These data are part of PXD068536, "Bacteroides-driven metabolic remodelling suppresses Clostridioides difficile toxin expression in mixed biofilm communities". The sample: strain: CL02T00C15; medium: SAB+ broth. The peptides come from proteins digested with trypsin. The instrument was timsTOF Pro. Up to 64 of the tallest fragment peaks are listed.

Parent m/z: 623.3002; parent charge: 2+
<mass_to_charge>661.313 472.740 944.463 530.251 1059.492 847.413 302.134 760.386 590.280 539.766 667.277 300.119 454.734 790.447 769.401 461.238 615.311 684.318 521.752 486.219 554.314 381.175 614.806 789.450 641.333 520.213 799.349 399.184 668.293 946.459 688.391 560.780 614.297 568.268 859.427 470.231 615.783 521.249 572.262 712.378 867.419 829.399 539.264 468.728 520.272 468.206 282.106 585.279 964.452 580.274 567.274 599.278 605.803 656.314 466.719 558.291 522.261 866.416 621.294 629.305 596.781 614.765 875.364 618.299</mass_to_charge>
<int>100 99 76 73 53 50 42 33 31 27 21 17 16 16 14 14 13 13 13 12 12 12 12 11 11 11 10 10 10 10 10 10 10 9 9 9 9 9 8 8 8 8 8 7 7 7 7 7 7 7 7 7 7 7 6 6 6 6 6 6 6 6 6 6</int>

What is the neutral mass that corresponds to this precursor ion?
1244.586 Da, i.e. (m/z − 1.00728) × 2.

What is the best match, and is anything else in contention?
SVDPSVAEEANK
Estimated confidence: almost certain, 99%
Next best: nothing close

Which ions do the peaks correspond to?
- y4, 461.238
- y5 +E, 590.280
- y6 +A, 661.313
- y7 +V, 760.386
- y8 +S, 847.413
- y9 +P, 944.463
- y9++, 472.740
- y10 +D, 1059.492
- y10++, 530.251
- b3 +SVD, 302.134
- b4 +P, 399.184
- b5 +S, 486.219
- b6 +V, 585.279
- b7 +A, 656.314
- y5-H2O, 572.262
- y8-H2O, 829.399
- y10-H2O++, 521.249
- b4-H2O, 381.175
- b5-H2O, 468.206
- b6-H2O, 567.274
- precursor-H2O++, 614.297
- int(DPS-H2O), 282.106
- int(DPS), 300.119

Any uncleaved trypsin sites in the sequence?
No site was missed.

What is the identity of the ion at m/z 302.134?
The peak at m/z 302.134 is the ion b3, which here means the first 3 residues (SVD), charge 1+.

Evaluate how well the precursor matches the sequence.
By calculation the m/z is 623.3015, which means an error of -2.1 ppm.